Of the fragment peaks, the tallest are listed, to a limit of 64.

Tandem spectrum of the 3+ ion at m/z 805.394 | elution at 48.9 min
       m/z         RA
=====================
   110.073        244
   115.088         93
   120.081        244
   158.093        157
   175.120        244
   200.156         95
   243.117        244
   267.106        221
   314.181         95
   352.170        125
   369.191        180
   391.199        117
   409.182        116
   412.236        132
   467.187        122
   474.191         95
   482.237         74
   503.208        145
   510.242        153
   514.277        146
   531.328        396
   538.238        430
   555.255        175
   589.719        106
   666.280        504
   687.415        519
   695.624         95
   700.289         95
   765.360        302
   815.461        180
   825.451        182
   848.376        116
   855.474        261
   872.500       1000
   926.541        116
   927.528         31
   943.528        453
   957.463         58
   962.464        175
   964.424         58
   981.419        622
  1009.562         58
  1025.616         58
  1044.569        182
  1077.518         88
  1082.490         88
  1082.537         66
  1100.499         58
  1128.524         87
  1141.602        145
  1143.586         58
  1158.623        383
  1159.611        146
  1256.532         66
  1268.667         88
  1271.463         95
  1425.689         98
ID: AAEHEQVTDFQNTAGQGVTGVVR (prob. 0.99)
Mods: none | Formula: C101H160N32O37 | Theoretical neutral mass: 2413.1622 Da | Cleavages seen: 12 of 22 | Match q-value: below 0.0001 | Protein match: Cation-transporting P-type ATPase B (Cgl0386, Q8NTC1) | Neutral mass: 2413.160 Da
Identified fragments:
y1	175.120
y5	531.328
y7	687.415
y8	815.461
y9	872.500
y10	943.528
y11	1044.569
y12	1158.623
b4	409.182
b6	666.280
b7	765.360
b9	981.419
b11	1256.532
y1-NH3	158.093
y9-NH3	855.474
y11-NH3 2+	514.277
y12-NH3	1141.602
y13-H2O	1268.667
b8-H2O	848.376
a2	115.088
int(AEHE)	467.187
H immonium	110.073
F immonium	120.081

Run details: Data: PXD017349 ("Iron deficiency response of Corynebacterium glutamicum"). The sample was obtained from Corynebacterium glutamicum ATCC 13032. Sample conditions: strain: ATCC 13032; genotype: wild type; material: cells; medium: glucose minimal medium; time: late exponential phase; treatment: regular iron; dose: 36 µM iron. Digestion protease: trypsin. The spectra were recorded on TripleTOF 6600.